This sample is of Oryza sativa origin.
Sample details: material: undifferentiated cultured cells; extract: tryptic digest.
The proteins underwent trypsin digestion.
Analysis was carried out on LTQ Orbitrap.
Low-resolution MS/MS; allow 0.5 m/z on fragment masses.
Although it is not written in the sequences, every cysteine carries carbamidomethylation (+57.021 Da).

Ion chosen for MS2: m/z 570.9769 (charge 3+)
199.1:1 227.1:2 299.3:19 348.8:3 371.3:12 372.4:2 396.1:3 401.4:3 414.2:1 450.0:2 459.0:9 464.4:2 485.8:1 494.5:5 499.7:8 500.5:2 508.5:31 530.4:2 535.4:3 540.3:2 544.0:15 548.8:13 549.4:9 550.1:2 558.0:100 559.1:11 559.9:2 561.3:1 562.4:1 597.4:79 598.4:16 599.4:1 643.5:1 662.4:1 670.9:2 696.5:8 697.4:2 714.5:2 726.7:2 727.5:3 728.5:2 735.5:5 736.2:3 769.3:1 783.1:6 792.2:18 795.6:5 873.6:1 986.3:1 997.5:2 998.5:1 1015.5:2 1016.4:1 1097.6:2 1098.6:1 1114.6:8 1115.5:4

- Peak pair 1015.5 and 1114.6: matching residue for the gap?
  The residue matching the gap of 99.1 is valine (V), residue mass 99.1.

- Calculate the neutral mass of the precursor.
  1709.909 Da, which is the difference m/z − 1.00728 multiplied by 3.

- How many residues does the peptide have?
  15 amino acid residues.

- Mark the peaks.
  y3 +PVR: 371.3
y5 +PE: 597.4
y5^2: 299.3
y7 +VV: 795.6
y13^2: 735.5
y14^2 +L: 792.2
b6: 714.5
b7^2 +S: 401.4
b8^2 +D: 459.0
b9 +V: 1015.5
b9^2: 508.5
b10 +V: 1114.6
b10^2: 558.0
y14-H2O^2: 783.1
b10-H2O^2: 548.8
a5 or b10-NH3^2: 549.4
y3 M+1: 372.4
y5 M+1: 598.4
b9 M+1: 1016.4
b10 M+1: 1115.5

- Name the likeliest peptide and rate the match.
  1. KLTSFHSDVVPEPVR (prob. 0.99)

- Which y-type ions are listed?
  y3, y5, y7, y13 and y14.

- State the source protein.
  phosphoribosylformylglycinamidine synthase (B1099D03.28, Q5N8R3), residues 252 to 266 (other genes whose proteins hold it: 1).

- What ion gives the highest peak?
  The ion observed at m/z 558.0 is b10^2. It represents the first 10 residues (KLTSFHSDVV), charge 2+.